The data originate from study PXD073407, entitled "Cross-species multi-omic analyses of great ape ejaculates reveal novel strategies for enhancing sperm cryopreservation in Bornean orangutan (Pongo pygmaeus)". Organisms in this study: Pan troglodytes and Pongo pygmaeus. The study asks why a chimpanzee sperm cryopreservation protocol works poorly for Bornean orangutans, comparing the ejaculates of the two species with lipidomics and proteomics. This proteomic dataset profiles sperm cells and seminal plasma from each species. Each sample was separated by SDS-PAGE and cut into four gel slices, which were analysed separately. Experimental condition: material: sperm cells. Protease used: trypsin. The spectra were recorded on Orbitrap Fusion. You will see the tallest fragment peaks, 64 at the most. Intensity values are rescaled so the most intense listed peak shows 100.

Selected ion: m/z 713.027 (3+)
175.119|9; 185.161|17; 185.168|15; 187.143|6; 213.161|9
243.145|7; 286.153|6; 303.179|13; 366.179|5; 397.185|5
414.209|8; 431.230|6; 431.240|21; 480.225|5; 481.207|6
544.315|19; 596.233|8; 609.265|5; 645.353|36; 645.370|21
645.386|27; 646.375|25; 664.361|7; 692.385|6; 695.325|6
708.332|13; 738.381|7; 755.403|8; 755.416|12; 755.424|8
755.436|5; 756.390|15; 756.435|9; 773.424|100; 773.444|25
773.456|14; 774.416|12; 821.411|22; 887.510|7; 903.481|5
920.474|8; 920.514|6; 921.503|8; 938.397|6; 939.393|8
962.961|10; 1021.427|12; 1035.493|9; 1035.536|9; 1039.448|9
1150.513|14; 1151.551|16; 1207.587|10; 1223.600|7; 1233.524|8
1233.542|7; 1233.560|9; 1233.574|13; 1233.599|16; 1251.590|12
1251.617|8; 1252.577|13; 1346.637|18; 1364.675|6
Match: LVNEVHEVDDTIQTLQQR
Match probability: 0.99
Formula: C90H149N27O33
Theoretical neutral mass: 2136.0811 Da
Matched intensity: 47%
Bond coverage: 12 of 17
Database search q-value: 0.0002
Order not fixed by the main ion series: L1-V2, N3-H6, D10-T11
Annotation:
175.119 → y1
185.168 → a2
213.161 → b2
286.153 → y2-NH3
303.179 → y2
366.179 → EVH internal
414.209 → y3-NH3
431.240 → y3
480.225 → NEVH internal
481.207 → HEVD internal
544.315 → y4
645.370 → y5
692.385 → b6
755.416 → y6-H2O
756.390 → y6-NH3
773.424 → y6
821.411 → b7
920.474 → b8
962.961 → y16++
1035.493 → b9
1223.600 → a11
1233.574 → b11-H2O
1251.590 → b11
1346.637 → b12-H2O
1364.675 → b12